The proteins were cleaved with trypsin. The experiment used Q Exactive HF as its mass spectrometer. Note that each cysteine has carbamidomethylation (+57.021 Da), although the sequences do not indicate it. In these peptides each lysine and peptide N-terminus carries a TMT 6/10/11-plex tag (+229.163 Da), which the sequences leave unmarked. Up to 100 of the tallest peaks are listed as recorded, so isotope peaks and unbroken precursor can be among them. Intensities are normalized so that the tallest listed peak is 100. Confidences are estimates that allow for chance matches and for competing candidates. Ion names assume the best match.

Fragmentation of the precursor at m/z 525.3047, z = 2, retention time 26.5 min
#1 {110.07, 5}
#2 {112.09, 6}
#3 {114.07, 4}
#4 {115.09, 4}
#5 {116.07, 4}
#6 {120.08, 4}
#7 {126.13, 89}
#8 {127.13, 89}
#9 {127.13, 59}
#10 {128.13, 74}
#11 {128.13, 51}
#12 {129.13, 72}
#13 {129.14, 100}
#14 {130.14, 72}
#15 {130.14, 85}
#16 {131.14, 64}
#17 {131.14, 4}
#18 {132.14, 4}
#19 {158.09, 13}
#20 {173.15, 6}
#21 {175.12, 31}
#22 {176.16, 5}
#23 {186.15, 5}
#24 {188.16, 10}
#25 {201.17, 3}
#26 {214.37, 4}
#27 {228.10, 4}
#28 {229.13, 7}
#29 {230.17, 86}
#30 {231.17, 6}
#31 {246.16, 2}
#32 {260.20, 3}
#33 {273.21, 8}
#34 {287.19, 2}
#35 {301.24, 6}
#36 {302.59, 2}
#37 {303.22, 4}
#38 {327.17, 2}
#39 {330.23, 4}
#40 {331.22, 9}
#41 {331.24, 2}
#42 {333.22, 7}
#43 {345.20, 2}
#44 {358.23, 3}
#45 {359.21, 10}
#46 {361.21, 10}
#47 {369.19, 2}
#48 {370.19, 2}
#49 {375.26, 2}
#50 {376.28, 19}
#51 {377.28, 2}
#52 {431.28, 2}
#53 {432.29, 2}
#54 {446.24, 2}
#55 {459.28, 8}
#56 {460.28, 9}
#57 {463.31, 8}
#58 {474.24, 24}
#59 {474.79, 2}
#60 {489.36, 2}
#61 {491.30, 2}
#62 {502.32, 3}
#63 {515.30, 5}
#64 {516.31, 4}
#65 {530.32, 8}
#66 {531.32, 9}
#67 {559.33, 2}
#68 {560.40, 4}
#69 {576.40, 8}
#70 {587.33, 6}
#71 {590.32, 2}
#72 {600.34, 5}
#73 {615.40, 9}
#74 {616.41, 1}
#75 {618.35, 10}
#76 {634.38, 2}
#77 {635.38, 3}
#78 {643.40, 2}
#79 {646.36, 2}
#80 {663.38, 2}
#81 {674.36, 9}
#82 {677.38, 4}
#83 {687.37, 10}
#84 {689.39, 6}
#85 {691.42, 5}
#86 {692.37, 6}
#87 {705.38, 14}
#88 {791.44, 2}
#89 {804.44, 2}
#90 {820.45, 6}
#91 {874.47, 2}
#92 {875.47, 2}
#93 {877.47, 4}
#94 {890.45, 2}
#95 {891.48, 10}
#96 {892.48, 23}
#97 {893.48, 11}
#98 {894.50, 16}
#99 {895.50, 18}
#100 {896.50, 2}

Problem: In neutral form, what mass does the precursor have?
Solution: 1048.595 Da, from (m/z − 1.00728) × 2.

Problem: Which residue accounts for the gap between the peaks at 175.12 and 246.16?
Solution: The distance between the peaks is 71.04, which fits the residue mass of alanine (A), 71.04.

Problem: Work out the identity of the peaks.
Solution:
- 112.09: imm R-NH3
- 126.13: tag reporter
- 127.13: tag reporter
- 127.13: tag reporter
- 128.13: tag reporter
- 128.13: tag reporter
- 129.13: tag reporter
- 129.14: tag reporter
- 130.14: tag reporter
- 130.14: tag reporter
- 131.14: tag reporter
- 131.14: tag reporter
- 132.14: tag reporter 13C
- 158.09: y1-NH3
- 175.12: y1
- 229.13: y2-NH3
- 230.17: cleaved tag
- 231.17: cleaved tag 13C
- 246.16: y2
- 333.22: a1
- 345.20: y7(2+)
- 361.21: b1
- 531.32: b3
- 600.34: b4-H2O
- 618.35: b4
- 677.38: a5
- 687.37: b5-H2O
- 689.39: y7
- 705.38: b5
- 804.44: b6

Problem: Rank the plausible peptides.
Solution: MIGSSVAR
Confidence in the match: very strong

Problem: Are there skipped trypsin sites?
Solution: None.

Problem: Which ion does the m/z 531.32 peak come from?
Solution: m/z 531.32 is labelled b3, which refers to the first 3 residues (MIG), charge 1+.

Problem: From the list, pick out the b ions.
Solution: b1, b3, b4, b5 and b6.

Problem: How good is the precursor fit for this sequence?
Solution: theoretical_mz=525.3024; error=+4.4 ppm.